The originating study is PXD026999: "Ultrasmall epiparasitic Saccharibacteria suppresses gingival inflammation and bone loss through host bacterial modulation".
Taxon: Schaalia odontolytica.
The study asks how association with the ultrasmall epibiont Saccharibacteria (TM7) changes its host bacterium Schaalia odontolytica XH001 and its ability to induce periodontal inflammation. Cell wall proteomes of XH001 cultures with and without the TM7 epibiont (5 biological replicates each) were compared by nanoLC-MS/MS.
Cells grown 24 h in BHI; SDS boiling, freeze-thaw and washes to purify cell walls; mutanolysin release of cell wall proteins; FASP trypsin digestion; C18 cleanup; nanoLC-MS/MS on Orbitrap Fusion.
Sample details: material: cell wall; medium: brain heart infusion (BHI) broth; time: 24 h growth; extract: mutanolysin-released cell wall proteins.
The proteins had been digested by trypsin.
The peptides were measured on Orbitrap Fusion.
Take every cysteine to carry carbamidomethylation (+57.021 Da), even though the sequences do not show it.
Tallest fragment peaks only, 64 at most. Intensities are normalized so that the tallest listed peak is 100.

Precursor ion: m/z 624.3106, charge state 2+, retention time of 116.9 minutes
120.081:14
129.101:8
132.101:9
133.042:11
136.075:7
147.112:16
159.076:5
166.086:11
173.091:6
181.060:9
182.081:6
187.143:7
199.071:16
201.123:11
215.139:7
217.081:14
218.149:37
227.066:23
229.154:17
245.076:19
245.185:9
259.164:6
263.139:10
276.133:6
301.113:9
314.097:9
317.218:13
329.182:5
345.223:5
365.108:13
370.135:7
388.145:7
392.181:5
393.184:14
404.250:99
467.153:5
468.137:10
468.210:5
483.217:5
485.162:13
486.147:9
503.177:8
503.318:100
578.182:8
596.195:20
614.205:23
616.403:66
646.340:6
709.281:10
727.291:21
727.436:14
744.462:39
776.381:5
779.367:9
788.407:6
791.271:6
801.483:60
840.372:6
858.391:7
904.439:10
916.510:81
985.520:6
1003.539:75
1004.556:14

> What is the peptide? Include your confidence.
EDSN(deam)GQIVSVAK
Certainty: 0.99
Also possible: nothing close

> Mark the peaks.
503.318 (y(5)); 404.250 (y(4)); 916.510 (y(9)); 1003.539 (y(10)); 616.403 (y(6)); 801.483 (y(8)); 744.462 (y(7)); 218.149 (y(2)); 614.205 (b(6)-H2O); 227.066 (b(2)-H2O); 727.291 (b(7)-H2O); 245.076 (b(2)); 147.112 (y(1)); 727.436 (y(7)-NH3); 217.081 (a(2)); 317.218 (y(3)); 201.123 (y(2)-NH3); 314.097 (b(3)-H2O); 301.113 (int. N(deam)GQ); 486.147 (b(5)-H2O); 129.101 (y(1)-H2O); 388.145 (int. SN(deam)GQ); 985.520 (y(10)-H2O)

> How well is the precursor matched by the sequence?
Theoretical m/z 624.3093; mass error +2.0 ppm.

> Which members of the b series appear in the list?
b2.